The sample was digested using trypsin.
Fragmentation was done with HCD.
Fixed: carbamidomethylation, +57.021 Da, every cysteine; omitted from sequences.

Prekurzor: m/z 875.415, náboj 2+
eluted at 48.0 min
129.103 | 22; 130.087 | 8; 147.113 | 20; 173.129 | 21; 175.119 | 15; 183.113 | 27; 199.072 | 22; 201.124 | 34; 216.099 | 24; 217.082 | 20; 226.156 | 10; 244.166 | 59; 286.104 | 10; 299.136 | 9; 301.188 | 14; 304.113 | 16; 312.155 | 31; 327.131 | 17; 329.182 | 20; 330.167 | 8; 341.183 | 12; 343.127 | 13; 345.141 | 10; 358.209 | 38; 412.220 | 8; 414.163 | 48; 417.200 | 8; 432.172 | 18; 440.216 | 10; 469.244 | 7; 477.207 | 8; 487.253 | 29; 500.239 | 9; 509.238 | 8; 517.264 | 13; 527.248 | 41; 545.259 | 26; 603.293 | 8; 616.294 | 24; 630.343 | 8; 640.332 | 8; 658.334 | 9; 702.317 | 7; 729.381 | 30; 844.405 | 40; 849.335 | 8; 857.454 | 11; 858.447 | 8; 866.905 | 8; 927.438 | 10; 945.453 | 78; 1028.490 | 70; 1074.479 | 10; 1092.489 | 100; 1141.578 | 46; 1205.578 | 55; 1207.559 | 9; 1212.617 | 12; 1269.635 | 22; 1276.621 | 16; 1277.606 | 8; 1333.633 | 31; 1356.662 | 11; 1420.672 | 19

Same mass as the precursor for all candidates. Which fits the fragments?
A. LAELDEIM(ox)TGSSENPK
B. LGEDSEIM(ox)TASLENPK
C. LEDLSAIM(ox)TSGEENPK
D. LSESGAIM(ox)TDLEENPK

LSESGAIM(ox)TDLEENPK (D). Per candidate, the matched b and y ions number 4 for A, 4 for B, 5 for C and 19 for D.

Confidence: confident, 99%
Identified fragments: y9 (1092.489) | y8 (945.453) | y9-CH4SO (1028.490) | y2 (244.166) | y10 (1205.578) | y10-CH4SO (1141.578) | b6-H2O (527.248) | y7 (844.405) | y3 (358.209) | b2 (201.124) | b3-H2O (312.155) | y12 (1333.633) | y6 (729.381) | y4 (487.253) | b2-H2O (183.113) | b6 (545.259) | y5 (616.294) | int(SGA) (216.099) | int(SE-H2O) (199.072) | y1-H2O (129.103) | y12-CH4SO (1269.635) | a2 (173.129) | y1 (147.113) | int(SE) (217.082) | int(SGAI) (329.182) | y13 (1420.672) | int(SES) (304.113) | y11 (1276.621) | a6 (517.264) | y11-CH4SO (1212.617) | y3-NH3 (341.183) | y13-CH4SO (1356.662) | y2-H2O (226.156) | y9-H2O (1074.479) | int(SES-H2O) (286.104) | y8-H2O (927.438) | int(ESGA) (345.141) | b7 (658.334) | y1-NH3 (130.087) | prec-NH3(2+) (866.905) | y10(2+) (603.293) | b7-H2O (640.332) | b4 (417.200) | b3 (330.167) | y13-NH3(2+) (702.317) | y4-H2O (469.244)